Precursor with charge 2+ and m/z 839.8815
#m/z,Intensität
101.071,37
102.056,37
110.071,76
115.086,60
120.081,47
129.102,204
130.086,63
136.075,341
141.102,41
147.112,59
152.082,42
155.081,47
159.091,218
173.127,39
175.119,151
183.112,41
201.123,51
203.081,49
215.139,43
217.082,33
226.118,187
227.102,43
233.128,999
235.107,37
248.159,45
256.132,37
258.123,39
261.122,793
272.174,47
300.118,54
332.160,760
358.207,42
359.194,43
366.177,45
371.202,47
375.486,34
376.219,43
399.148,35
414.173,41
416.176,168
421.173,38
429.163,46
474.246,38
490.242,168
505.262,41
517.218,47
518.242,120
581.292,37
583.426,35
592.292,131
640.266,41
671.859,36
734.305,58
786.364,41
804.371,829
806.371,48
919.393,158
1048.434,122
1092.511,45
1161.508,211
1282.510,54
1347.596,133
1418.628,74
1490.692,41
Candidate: PYAWLEDPDSEQTK, probability 0.99
Molecular formula: C75H107N17O27
Explained intensity: 76%
Cleavages seen: 11 of 13
Taxon: Homo sapiens
Measured neutral mass: 1677.748 Da
Order taken from the database: P1-Y2, P8-D9
Ions assigned: a2 = 233.13; y7 = 804.37; b2 = 261.12; b3 = 332.16; imm. Y = 136.08; imm. W = 159.09; y10 = 1161.51; y1-H2O = 129.10; a4 = 490.24; y8 = 919.39; y11 = 1347.60; y5 = 592.29; y9 = 1048.43; b4 = 518.24; y12 = 1418.63; y1-NH3 = 130.09; y1 = 147.11; int. PDS = 300.12; int. PDSE = 429.16; y2 = 248.16; y3-NH3 = 359.19; y3 = 376.22; y3-H2O = 358.21; y4 = 505.26; y7-H2O = 786.36; int. AW = 258.12; int. YA = 235.11; imm. Q = 101.07; imm. E = 102.06; int. SE = 217.08

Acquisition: Sample source (organism): Homo sapiens. Conditions of this sample: run type: fraction series; material: post-mortem brain tissue; clinical group: dementia; fraction: ERLIC fraction 15. The fragmentation method was HCD.